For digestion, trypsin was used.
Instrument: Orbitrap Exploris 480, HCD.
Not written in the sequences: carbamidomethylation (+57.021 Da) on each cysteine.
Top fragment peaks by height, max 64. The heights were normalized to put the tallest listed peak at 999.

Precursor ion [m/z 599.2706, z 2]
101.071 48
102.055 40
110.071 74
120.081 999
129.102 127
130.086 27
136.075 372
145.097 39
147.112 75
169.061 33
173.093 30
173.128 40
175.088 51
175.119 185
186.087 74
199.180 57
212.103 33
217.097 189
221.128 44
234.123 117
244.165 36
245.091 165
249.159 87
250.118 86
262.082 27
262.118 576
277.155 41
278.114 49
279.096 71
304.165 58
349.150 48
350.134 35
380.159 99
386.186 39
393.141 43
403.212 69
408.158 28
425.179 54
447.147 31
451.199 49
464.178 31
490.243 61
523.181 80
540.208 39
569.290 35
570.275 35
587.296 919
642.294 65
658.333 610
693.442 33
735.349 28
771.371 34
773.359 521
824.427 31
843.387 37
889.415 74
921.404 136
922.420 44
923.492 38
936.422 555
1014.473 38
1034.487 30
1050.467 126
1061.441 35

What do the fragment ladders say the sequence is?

The neutral mass calculated from the precursor m/z 599.2706 and charge 2+ is 1196.527 Da.

Series: y; read from: C-terminus; start: water plus a proton (19.018):
y1 175.119: +156.101 = R
y3 403.212: +228.093 = a gap consistent with D + L/I, or E + V, or M + P, or N + N
y4 490.243: +87.031 = S
y5 587.296: +97.053 = P
y6 658.333: +71.037 = A
y7 773.359: +115.026 = D
y8 936.422: +163.063 = Y
y9 1050.467: +114.045 = N
Delta (MH+ - last y): 147.07 = F

Start at 1.007 (a proton) and follow the b series from the N-terminus:
b2 262.118: +261.111 = a gap consistent with F + N
b3 425.179: +163.061 = Y
b4 540.208: +115.029 = D

That gives FNYDAPS[228.093]R; these steps do not settle the rest.

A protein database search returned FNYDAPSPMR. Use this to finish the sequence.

228.093 = PM (calculated 228.093)
Whole peptide: calculated 1196.528 Da, measured 1196.527.

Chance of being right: 99%
Fragment matches:
| m/z | ion |
|---|---|
| 120.081 | Imm-F |
| 136.075 | Imm-Y |
| 175.119 | y1 |
| 234.123 | a2 |
| 245.091 | b2-NH3 |
| 250.118 | internal NY-CO |
| 262.118 | b2 |
| 278.114 | internal NY |
| 279.096 | internal YD |
| 350.134 | internal YDA |
| 386.186 | y3-NH3 |
| 393.141 | internal NYD |
| 403.212 | y3 |
| 408.158 | b3-NH3 |
| 425.179 | b3 |
| 464.178 | internal NYDA |
| 490.243 | y4 |
| 523.181 | b4-NH3 |
| 540.208 | b4 |
| 569.290 | y5-H2O |
| 570.275 | y5-NH3 |
| 587.296 | y5 |
| 658.333 | y6 |
| 773.359 | y7 |
| 936.422 | y8 |
| 1050.467 | y9 |